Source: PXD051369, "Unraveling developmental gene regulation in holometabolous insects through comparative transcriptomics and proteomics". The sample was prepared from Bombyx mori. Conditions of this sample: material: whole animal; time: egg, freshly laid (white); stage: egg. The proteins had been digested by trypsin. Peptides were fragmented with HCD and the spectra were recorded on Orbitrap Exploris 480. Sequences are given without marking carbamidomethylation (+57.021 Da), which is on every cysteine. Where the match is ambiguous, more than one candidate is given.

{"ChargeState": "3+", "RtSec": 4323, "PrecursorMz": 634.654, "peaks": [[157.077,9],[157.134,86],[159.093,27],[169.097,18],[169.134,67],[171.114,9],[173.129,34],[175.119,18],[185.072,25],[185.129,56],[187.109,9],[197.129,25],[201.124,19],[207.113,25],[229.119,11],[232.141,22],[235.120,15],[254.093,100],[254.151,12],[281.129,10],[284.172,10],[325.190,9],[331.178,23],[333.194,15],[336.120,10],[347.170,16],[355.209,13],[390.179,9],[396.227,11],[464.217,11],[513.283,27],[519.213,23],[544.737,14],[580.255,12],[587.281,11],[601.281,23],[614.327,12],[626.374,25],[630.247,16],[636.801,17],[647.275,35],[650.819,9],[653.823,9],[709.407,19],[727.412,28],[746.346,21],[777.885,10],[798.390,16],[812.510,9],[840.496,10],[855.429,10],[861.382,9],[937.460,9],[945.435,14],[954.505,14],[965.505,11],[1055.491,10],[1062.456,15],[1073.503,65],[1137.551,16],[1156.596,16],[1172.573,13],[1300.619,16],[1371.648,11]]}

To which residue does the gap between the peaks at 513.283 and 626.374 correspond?
The distance between the peaks is 113.091, which fits the residue mass of leucine or isoleucine (L/I), 113.084.

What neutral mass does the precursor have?
1900.940 Da, i.e. (m/z − 1.00728) × 3.

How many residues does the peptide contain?
18 residues in total.

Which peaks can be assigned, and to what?
mz,ion
175.119,y1
232.141,y2
347.170,y3
355.209,b7-H2O++
513.283,b5
519.213,y5
626.374,b6
630.247,y6-NH3
647.275,y6
709.407,b7-H2O
727.412,b7
746.346,y7
840.496,b8
861.382,y8
1062.456,y10
1156.596,b11
1371.648,y13-H2O

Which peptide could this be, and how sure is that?
RDGLALTLSNDVQGDDGR
Probability correct: 90%
Other candidates: nothing close

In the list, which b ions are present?
b5, b6, b7, b8 and b11.

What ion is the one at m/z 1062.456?
You are looking at y10 at m/z 1062.456, which corresponds to the last 10 residues (SNDVQGDDGR), charge 1+.

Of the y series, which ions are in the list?
y1, y2, y3, y5, y6, y7, y8 and y10.